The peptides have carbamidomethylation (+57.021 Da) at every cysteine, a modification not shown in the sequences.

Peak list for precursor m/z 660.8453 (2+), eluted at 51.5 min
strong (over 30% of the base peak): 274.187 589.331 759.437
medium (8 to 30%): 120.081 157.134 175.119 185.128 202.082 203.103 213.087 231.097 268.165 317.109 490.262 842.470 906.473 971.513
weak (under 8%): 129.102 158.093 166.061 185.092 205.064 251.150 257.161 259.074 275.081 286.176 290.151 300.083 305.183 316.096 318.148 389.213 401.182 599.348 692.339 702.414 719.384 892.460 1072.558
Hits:
#1 LATEM[Oxidation]GIVTDVR [99%]
Formula: C55H97N15O20S
Theoretical neutral mass: 1319.6755 Da
Precursor error: +0.4 ppm
Backbone bonds with an ion: 10 of 11
Protein's organism: Proteus mirabilis
Stretches of unproven order: L1-A2
Peak annotations: 157.134 a2, 158.093 y1-NH3, 175.119 y1, 185.128 b2, 203.103 internal TE-CO, 205.064 internal M[Oxidation]G, 213.087 internal TE-H2O, 231.097 internal TE, 257.161 y2-NH3, 268.165 b3-H2O, 274.187 y2, 286.176 b3, 318.148 internal M[Oxidation]GI, 389.213 y3, 490.262 y4, 589.331 y5, 702.414 y6, 759.437 y7, 842.470 y8-CH4SO, 906.473 y8, 971.513 y9-CH4SO, 1072.558 y10-CH4SO

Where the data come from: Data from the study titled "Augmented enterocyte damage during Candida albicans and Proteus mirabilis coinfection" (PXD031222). Species in the dataset: Candida albicans and Proteus mirabilis HI4320. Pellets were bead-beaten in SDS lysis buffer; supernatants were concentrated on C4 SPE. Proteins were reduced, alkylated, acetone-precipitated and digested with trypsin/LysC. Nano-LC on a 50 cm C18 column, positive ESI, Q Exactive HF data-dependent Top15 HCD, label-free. The sample: strain: HI4320; medium: KBM cell culture medium; treatment: none (unconditioned medium); time: 5 h. The peptides come from proteins digested with trypsin. Tandem mass spectra were obtained on Q Exactive HF.